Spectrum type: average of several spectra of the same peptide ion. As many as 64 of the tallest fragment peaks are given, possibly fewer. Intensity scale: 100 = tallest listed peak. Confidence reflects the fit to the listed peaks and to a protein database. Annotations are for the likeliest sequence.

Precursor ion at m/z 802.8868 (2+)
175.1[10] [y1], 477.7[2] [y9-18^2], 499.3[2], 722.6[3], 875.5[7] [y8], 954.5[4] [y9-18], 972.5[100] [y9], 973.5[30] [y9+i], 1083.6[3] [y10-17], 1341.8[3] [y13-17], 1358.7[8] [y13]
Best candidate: FVSNGQPGTAQEVDR, very likely, 90%
Mods: none
Formula: C67H105N21O25
Theoretical neutral mass: 1603.7590 Da
Intensity explained: 97%
Bond coverage: 4 of 14
Residues the ladder does not order: F1-V2, S3-Q6, G8-D14

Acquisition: Organism(s): Zea mays. MS2 fragmentation method: HCD. Fragment tolerance: 0.5 m/z.